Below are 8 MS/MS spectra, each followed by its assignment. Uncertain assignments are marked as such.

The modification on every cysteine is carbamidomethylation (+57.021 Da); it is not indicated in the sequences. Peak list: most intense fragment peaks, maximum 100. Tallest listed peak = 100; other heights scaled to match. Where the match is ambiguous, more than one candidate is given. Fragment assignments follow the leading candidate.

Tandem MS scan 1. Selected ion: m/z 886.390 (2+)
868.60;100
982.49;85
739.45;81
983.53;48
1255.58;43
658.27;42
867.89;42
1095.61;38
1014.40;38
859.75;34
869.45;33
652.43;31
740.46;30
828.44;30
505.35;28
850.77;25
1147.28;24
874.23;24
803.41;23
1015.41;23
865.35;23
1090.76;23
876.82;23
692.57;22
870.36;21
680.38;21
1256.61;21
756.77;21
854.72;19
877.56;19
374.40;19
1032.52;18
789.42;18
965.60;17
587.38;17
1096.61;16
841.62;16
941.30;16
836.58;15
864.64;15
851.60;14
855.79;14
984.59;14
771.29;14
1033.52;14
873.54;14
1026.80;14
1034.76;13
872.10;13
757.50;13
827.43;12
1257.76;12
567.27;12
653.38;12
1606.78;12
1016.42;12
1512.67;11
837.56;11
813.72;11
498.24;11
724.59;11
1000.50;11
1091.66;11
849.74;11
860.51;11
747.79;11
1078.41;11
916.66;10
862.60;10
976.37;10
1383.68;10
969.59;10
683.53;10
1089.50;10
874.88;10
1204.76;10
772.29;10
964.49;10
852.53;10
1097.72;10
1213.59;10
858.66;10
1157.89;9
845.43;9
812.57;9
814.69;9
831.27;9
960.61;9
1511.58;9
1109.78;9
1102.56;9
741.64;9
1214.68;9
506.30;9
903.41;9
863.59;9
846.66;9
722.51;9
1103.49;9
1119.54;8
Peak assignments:
  374.40 y3 +NLK
  505.35 y4 +M
  652.43 y5 +F
  739.45 y6 +S
  868.60 y7 +E
  982.49 y8 +N
  1095.61 y9 +L
  1255.58 y10 +C
  1383.68 y11 +Q
  692.57 y11²⁺
  1512.67 y12 +E
  789.42 b6
  903.41 b7 +N
  1032.52 b8 +E
  1119.54 b9 +S
  1511.58 b12 +FMN
  964.49 y8-H2O
  498.24 b4-H2O
  658.27 b5-H2O
  771.29 b6-H2O
  1014.40 b8-H2O
  1606.78 b13-H2O
  506.30 y4 isotope
  653.38 y5 isotope
  740.46 y6 isotope
  869.45 y7 isotope
  983.53 y8 isotope
  1033.52 b8 isotope
  1096.61 y9 isotope
  1256.61 y10 isotope
Call: EEEQCLNESFMNLK via the M+1 peak 0.99

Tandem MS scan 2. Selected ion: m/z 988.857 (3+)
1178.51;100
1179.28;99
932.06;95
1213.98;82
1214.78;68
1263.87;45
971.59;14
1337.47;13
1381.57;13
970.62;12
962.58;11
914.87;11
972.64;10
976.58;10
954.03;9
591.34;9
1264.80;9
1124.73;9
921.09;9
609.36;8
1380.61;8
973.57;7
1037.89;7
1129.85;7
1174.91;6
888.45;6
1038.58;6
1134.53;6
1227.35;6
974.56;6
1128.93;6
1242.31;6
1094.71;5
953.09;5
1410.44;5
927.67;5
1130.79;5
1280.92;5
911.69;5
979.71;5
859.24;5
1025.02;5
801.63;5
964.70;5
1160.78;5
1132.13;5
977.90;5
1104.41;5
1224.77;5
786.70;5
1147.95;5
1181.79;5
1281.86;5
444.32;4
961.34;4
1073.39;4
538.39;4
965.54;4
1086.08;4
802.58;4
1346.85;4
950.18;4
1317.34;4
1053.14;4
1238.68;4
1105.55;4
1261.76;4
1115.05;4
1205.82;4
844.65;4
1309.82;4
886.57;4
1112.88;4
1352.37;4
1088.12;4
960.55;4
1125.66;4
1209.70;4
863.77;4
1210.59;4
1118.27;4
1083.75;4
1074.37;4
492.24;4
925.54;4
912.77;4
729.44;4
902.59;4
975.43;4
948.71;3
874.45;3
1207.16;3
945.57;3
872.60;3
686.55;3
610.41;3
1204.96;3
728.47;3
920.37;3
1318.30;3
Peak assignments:
  444.32 y4
  686.55 y6 +NQ
  801.63 y7 +D
  1124.73 y10 +PIL
  1238.68 y11 +N
  1309.82 y12 +A
  1178.51 y22²⁺
  1213.98 y23²⁺ +A
  1263.87 y24²⁺ +V
  1337.47 y25²⁺ +F
  538.39 b5
  609.36 b6 +A
  591.34 b6-H2O
  914.87 y8 or y26-H2O³⁺
  921.09 b18²⁺ or y26³⁺
  610.41 b6 isotope
  1125.66 y10 isotope
Call: GFSFVAPALLGEDN(deam)HVANPILDNQIALK 0.90

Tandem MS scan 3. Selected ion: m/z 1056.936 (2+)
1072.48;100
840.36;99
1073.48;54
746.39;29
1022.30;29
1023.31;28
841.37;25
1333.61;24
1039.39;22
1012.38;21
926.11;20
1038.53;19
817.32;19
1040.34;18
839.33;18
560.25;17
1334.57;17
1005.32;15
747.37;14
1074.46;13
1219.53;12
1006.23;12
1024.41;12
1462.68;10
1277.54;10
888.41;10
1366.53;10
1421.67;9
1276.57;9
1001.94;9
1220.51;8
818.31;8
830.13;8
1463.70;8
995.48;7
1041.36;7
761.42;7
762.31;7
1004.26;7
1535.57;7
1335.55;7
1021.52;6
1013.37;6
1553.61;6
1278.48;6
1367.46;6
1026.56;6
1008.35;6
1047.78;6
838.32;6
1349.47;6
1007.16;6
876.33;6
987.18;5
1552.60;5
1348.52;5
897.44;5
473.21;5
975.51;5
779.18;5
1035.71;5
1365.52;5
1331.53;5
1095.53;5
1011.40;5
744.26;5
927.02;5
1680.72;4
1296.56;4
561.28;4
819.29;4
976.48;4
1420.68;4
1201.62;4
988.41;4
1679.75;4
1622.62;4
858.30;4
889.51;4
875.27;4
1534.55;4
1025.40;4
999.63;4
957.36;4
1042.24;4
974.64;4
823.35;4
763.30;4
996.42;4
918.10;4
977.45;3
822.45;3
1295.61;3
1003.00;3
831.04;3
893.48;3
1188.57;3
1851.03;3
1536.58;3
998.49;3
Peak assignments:
  560.25 y4
  746.39 y5 +W
  817.32 y6 +A
  888.41 y7 +A
  975.51 y8 +S
  1072.48 y9 +P
  1219.53 y10 +F
  1276.57 y11 +G
  1333.61 y12 +G
  1462.68 y13 +E
  1679.75 y15 +GC
  840.36 y15²⁺
  897.44 y16²⁺ +N
  926.11 y17²⁺ +G
  779.18 b7
  1366.53 b14
  1552.60 b15 +W
  957.36 y8-H2O
  1201.62 y10-H2O
  875.27 b9-H2O
  876.33 b9-NH3
  1022.30 b10-H2O
  1277.54 b13-H2O
  1348.52 b14-H2O
  1349.47 b14-NH3
  1534.55 b15-H2O
  1535.57 b15-NH3
  1012.38 a10
  561.28 y4 isotope
  747.37 y5 isotope
  889.51 y7 isotope
  1073.48 y9 isotope
  1220.51 y10 isotope
  1334.57 y12 isotope
  1367.46 b14 isotope
  1463.70 y13 isotope
  1536.58 b15-NH3 isotope
  1553.61 b15 isotope
  1680.72 y15 isotope
Call: TCGNGCEGGFPSAAWSYYK via the M+1 peak 0.99

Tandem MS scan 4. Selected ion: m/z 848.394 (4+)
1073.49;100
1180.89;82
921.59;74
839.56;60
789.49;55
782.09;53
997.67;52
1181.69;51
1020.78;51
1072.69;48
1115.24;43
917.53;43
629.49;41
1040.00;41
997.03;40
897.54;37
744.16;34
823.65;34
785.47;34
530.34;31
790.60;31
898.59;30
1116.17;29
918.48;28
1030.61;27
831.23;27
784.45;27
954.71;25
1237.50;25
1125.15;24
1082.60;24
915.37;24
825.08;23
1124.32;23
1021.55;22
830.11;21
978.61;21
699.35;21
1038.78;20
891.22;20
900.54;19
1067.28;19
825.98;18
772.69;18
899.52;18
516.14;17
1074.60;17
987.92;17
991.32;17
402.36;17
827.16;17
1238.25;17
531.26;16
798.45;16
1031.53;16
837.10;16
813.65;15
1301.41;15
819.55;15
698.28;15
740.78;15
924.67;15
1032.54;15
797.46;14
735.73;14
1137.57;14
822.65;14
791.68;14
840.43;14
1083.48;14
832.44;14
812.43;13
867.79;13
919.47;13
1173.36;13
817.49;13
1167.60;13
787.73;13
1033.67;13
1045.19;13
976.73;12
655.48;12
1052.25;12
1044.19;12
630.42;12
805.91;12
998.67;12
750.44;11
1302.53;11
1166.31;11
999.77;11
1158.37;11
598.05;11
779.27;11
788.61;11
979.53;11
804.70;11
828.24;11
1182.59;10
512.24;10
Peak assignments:
  402.36 y4
  530.34 y5 +Q
  629.49 y6 +V
  789.49 y7 +C
  917.53 y8 +Q
  1030.61 y9 +L
  782.09 y14²⁺
  839.56 y15²⁺ +N(deam)
  655.48 b11²⁺
  1180.89 b20²⁺
  921.59 b23³⁺ +LQC
  1040.00 b27³⁺
  630.42 y6 isotope
  790.60 y7 isotope
  918.48 y8 isotope
  1031.53 y9 isotope
Call: YNCVEKAESIDECDN(deam)KFGSILQCVQAGVR 0.65; else YN(deam)CVEKAESIDECDNKFGSILQCVQAGVR 0.20

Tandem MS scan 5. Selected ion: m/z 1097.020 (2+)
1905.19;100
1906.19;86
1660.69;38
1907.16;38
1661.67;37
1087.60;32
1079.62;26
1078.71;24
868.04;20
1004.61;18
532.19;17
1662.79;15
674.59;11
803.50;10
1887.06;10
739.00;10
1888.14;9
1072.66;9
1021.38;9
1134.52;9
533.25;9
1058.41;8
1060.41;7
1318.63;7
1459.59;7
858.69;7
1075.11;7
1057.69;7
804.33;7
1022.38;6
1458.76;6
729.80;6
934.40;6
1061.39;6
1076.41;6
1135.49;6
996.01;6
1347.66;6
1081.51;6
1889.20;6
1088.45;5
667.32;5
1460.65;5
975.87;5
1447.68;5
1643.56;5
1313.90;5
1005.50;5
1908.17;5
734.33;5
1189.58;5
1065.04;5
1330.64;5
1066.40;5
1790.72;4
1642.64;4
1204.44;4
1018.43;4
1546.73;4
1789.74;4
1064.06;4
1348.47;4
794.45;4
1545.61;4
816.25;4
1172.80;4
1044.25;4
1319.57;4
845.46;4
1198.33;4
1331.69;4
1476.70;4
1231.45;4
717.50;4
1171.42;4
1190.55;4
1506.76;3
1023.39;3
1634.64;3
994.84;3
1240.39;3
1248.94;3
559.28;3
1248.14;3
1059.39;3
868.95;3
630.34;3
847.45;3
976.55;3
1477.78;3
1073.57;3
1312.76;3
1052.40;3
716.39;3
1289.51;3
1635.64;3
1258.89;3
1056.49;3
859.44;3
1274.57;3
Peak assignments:
  532.19 y4
  734.33 y6 +SD
  847.45 y7 +L
  934.40 y8 +S
  1021.38 y9 +S
  1134.52 y10 +I
  1347.66 y12 +GR
  674.59 y12²⁺
  1476.70 y13 +E
  739.00 y13²⁺
  803.50 y14²⁺ +E
  868.04 y15²⁺ +E
  975.87 y17²⁺ +SE
  1004.61 y18²⁺ +G
  1058.41 b10
  1171.42 b11 +I
  1545.61 b15
  1660.69 b16 +D
  1789.74 b17 +E
  1330.64 y12-NH3
  1459.59 y13-NH3
  1642.64 b16-H2O
  1087.60 parent-H2O²⁺
  1022.38 y9 isotope
  1059.39 b10 isotope
  1135.49 y10 isotope
  1331.69 y12-NH3 isotope
  1348.47 y12 isotope
  1460.65 y13-NH3 isotope
  1477.78 y13 isotope
  1546.73 b15 isotope
  1661.67 b16 isotope
  1790.72 b17 isotope
Call: ALGSEEEEGRISSLSDEDLR via the M+1 peak 0.99

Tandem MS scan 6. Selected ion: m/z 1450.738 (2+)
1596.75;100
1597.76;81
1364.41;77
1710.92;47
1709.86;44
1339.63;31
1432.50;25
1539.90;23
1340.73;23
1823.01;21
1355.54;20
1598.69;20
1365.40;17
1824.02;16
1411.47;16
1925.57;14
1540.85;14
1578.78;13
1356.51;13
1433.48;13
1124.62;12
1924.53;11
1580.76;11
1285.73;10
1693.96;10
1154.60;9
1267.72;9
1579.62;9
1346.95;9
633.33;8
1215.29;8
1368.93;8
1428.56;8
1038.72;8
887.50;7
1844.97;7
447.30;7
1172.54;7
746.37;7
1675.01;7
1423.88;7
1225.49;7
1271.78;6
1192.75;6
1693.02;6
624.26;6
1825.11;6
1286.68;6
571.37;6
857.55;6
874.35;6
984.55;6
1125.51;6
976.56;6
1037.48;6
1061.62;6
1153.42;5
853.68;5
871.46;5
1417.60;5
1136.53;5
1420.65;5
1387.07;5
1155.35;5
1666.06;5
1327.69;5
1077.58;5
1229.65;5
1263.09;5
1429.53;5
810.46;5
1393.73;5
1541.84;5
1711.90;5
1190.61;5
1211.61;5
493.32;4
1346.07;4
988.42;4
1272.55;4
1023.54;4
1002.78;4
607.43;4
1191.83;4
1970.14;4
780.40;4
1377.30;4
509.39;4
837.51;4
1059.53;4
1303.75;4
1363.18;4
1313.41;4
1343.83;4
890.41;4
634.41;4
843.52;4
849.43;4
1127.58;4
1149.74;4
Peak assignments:
  447.30 y3 +YHK
  633.33 y4 +W
  746.37 y5 +L
  874.35 y6 +Q
  1037.48 y7 +Y
  1124.62 y8 +S
  1225.49 y9 +T
  1339.63 y10 +N
  1539.90 y12 +SL
  1596.75 y13 +G
  1709.86 y14 +I
  1823.01 y15 +L
  1215.29 y21²⁺
  1271.78 y22²⁺ +L
  1364.41 y24²⁺ +GQ
  976.56 b10
  1077.58 b11 +T
  1190.61 b12 +L
  1303.75 b13 +I
  1675.01 b17
  857.55 y6-NH3
  1578.78 y13-H2O
  624.26 b7-NH3
  871.46 b9-H2O
  1059.53 b11-H2O
  1172.54 b12-H2O
  1285.73 b13-H2O
  1844.97 b19-H2O
  634.41 y4 isotope
  1125.51 y8 isotope
  1340.73 y10 isotope
  1540.85 y12 isotope
  1579.62 y13-H2O isotope
  1597.76 y13 isotope
  1710.92 y14 isotope
  1824.02 y15 isotope
Call: GDGQLLGTFSTLIGSLNTSYQLWYHK via the M+1 peak 0.99

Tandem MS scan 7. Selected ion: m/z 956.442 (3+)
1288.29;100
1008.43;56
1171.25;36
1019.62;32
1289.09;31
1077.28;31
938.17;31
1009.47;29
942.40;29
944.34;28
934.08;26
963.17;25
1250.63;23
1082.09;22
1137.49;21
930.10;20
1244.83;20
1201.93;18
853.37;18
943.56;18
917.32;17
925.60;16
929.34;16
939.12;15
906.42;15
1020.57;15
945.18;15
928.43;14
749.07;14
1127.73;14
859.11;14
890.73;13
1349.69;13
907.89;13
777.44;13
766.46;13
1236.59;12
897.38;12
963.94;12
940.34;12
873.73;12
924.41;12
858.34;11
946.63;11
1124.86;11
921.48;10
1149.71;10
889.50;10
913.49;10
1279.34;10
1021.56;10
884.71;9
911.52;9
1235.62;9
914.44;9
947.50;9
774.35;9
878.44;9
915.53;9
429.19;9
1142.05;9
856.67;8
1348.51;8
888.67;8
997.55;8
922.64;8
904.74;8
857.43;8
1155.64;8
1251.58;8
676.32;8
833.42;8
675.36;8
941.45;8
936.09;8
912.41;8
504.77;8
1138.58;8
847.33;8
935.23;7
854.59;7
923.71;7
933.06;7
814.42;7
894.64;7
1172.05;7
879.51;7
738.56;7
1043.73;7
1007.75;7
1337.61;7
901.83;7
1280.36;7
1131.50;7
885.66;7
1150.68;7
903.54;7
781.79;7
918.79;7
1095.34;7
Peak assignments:
  774.35 y6
  911.52 y7 +H
  1008.43 y8 +P
  504.77 y8²⁺
  1137.49 y9 +E
  1250.63 y10 +L
  1349.69 y11 +V
  675.36 y11²⁺
  749.07 y12²⁺ +F
  963.17 y16²⁺
  1019.62 y17²⁺ +I
  1077.28 y18²⁺ +D
  1127.73 y19²⁺ +T
  1171.25 y20²⁺ +S
  1244.83 y21²⁺ +M(ox)
  1288.29 y22²⁺ +S
  942.40 b8
  930.10 b16²⁺
  924.41 b8-H2O
  943.56 b8 isotope
  1009.47 y8 isotope
  1138.58 y9 isotope
  1251.58 y10 isotope
Call: YQSM(ox)STDIPDTDFVLEPHIEEIDR via the M+1 peak 0.99

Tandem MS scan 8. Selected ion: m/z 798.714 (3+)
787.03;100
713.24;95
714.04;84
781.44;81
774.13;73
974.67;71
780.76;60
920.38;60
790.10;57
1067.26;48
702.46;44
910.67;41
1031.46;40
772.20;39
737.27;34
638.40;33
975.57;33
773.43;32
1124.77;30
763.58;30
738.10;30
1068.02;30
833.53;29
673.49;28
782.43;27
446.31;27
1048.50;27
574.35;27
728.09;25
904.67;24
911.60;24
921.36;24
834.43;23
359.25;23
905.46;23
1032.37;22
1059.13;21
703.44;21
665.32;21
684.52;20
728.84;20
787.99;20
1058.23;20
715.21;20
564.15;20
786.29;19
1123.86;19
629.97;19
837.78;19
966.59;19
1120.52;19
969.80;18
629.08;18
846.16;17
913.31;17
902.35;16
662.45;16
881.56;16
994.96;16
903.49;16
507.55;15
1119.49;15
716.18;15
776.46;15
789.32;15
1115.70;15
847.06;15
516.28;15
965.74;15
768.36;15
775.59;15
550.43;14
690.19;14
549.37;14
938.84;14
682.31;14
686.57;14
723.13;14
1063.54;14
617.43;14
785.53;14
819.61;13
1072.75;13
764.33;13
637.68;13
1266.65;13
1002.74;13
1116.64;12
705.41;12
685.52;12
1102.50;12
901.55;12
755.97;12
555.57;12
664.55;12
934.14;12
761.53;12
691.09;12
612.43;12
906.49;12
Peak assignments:
  446.31 y4
  574.35 y5 +Q
  702.46 y6 +Q
  833.53 y7 +M
  920.38 y8 +S
  1048.50 y9 +Q
  1119.49 y10 +A
  1266.65 y11 +F
  673.49 b12²⁺
  737.27 b13²⁺ +Q
  780.76 b14²⁺ +S
  910.67 b16²⁺ +MQ
  974.67 b17²⁺ +Q
  1067.26 b19²⁺ +GQ
  772.20 b7 or b14-H2O²⁺
  703.44 y6 isotope
  921.36 y8 isotope
Call: IHTESFGNQLFAQSMQQGQNK via the M+1 peak 0.99

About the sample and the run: Sampled organism(s): Magallana gigas. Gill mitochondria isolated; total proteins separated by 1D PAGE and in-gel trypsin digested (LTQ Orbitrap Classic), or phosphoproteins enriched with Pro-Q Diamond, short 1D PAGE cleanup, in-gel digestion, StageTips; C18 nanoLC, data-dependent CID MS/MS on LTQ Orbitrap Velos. Protease: trypsin. Low-resolution MS/MS; allow 0.5 m/z on fragment masses.